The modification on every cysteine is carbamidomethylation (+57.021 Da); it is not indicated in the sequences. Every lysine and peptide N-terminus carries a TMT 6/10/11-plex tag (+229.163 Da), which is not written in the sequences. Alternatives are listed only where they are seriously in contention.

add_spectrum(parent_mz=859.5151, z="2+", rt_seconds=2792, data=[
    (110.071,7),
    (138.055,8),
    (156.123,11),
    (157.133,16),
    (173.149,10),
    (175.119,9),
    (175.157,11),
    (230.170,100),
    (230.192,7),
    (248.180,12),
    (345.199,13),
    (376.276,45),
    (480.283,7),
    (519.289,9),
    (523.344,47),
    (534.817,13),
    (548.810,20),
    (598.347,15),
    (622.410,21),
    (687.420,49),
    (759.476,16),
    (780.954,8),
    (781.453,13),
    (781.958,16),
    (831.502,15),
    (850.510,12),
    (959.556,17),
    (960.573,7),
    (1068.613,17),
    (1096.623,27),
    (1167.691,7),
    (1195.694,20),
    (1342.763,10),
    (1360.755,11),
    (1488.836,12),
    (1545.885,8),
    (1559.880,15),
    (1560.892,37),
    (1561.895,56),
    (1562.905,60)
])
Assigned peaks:
- y(1), 376.276
- y(2), 523.344
- y(3), 622.410
- y(4), 759.476
- y(7)++, 687.420
- b(1), 345.199
- b(3), 831.502
- b(4), 959.556
- b(4)++, 480.283
- b(5), 1096.623
- b(5)++, 548.810
- b(6), 1195.694
- b(6)++, 598.347
- b(7), 1342.763
- a(6), 1167.691
- prec-H2O++, 850.510
- imm H, 110.071
- whole tag, 230.170
Leading candidate: DKEQHVFK
Match probability: 99%
Modified residues: only the fixed ones
Molecular formula: C70[13C]12H131N16[15N]3O20
Mass error: +1.5 ppm
Explained intensity: 55%
Bond coverage: 6 of 7
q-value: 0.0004
From protein: Complement factor B (CFB, A0A8C0RS56)
Organism: Canis lupus

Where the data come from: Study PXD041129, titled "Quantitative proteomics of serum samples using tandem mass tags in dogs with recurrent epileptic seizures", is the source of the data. organism=Canis lupus. Recorded for this sample: material: serum. Digestion was done with trypsin. Recorded on Q Exactive.